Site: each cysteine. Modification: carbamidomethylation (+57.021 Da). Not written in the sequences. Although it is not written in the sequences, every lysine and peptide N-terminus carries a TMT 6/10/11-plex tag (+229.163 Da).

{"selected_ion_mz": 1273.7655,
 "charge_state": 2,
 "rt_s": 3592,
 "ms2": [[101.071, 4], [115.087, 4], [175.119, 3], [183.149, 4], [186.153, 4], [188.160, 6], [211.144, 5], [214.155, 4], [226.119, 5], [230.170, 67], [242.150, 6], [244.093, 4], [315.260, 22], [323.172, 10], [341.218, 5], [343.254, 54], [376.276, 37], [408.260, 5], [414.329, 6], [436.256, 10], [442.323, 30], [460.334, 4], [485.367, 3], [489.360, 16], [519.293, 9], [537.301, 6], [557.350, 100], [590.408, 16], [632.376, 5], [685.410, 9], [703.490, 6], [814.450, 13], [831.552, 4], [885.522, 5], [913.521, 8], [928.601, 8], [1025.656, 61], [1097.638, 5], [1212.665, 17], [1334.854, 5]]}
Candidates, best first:
- LVN[+0.9840]QEVLADPLVPPQLTIK, 0.99
PTMs: deamidation on N3; Precursor error: +1.1 ppm; Species: Mus musculus; Observed mass: 2545.516 Da; Residues the ladder does not order: L7-A8, P10-V12
Annotated peaks: 557.350 = b3; 230.170 = tag ion; 1025.656 = y7; 343.254 = b1; 376.276 = y1; 442.323 = b2; 315.260 = a1; 1212.665 = b9; 489.360 = y2; 590.408 = y3; 814.450 = b5; 436.256 = internal PPQL; 323.172 = internal PPQ; 685.410 = b4; 928.601 = y6; 913.521 = b6; 703.490 = y4; 414.329 = a2; 537.301 = internal PPQLT; 242.150 = internal QL; 226.119 = internal PQ; 632.376 = internal PLVPPQ; 885.522 = a6; 1334.854 = y10; 1097.638 = b8; 211.144 = internal PL; 831.552 = y5; 214.155 = internal QL-CO; 244.093 = internal N[+0.9840]Q; 101.071 = Q immonium; 183.149 = internal PL-CO

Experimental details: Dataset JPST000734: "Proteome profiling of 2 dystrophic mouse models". This one is from Mus musculus. Cleavage enzyme: trypsin. Instrument: Q Exactive (fragmentation by HCD).